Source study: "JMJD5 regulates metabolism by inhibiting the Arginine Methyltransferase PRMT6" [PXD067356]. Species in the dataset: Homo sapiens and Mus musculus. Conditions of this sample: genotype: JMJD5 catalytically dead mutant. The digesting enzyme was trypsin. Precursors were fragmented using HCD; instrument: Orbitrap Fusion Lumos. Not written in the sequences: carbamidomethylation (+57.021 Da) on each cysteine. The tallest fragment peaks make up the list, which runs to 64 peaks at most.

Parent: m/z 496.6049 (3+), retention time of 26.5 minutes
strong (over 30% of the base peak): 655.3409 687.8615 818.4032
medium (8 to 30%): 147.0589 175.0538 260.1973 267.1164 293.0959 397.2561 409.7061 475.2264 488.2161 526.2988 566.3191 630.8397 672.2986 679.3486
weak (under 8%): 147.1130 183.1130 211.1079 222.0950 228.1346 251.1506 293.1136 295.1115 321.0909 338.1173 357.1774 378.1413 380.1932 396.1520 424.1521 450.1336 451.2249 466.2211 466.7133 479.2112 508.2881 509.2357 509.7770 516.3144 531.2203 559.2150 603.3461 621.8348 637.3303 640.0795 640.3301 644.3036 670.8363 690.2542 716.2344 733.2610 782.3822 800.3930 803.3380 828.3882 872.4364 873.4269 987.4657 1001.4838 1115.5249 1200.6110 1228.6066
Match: INEIRQMSGAQIK
Probability correct: 0.99
Also possible: nothing close
Elemental formula: C62H110N20O20S
Calculated monoisotopic mass: 1486.7926 Da
Order not fixed by the main ion series: R5-M7, G9-Q11
Peaks accounted for:
  687.8615 y(12)(2+)
  630.8397 y(11)(2+)
  566.3191 y(10)(2+)
  679.3486 y(12)-NH3(2+)
  260.1973 y(2)
  147.1130 y(1)
  603.3461 y(6)
  509.7770 y(9)(2+)
  516.3144 y(5)
  228.1346 b(2)
  1228.6066 b(11)
  211.1079 b(2)-NH3
  1200.6110 a(11)
  357.1774 b(3)
  621.8348 y(11)-H2O(2+)